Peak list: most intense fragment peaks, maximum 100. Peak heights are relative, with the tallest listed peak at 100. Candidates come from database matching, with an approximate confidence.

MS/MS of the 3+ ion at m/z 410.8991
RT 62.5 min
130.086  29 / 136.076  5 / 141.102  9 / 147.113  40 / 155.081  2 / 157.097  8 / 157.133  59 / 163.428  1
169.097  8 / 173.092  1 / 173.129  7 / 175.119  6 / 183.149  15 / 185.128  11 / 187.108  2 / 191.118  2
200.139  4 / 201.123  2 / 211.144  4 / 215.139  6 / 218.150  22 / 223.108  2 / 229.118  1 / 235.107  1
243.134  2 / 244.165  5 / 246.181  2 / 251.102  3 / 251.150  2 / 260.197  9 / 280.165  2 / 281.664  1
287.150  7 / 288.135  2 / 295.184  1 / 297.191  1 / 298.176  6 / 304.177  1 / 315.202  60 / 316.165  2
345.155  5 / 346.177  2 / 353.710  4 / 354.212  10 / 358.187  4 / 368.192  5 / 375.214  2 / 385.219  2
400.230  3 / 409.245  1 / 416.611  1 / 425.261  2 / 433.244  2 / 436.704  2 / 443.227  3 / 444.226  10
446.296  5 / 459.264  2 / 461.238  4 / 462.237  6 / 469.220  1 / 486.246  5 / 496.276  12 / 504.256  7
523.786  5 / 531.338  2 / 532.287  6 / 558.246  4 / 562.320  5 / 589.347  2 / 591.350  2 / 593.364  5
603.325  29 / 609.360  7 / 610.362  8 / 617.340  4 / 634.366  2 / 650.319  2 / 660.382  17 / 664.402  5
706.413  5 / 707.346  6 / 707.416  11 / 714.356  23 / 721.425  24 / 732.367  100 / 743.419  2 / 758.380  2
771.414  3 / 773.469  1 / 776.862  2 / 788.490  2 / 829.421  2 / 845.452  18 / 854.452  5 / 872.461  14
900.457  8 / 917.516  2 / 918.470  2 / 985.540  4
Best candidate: ALEAFRLDPAK [secure]
Formula: C56H91N15O16; Calculated mass: 1229.6768 Da; Matched intensity: 33%; Protein match: Serine hydroxymethyltransferase (KK1_036495, A0A151RHY4); Precursor neutral mass: 1229.675 Da
Marked peaks:
y(1)-NH3: 130.086
y(1): 147.113
a(2): 157.133
b(2): 185.128
y(2)-H2O: 200.139
y(2)-NH3: 201.123
y(2): 218.150
y(3)-H2O: 297.191
y(3)-NH3: 298.176
y(3): 315.202
int(AFR): 375.214
int(RLD): 385.219
y(8)(2+): 459.264
int(LEAF): 461.238
int(EAFR): 504.256
y(9)(2+): 523.786
int(FRLD): 532.287
y(8): 917.516

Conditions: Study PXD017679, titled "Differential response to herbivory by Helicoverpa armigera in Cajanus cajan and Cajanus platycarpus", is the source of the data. Species sampled: Cajanus cajan. Experimental condition: material: leaf. Proteins were subjected to digestion with trypsin. Spectra were acquired on Q Exactive HF.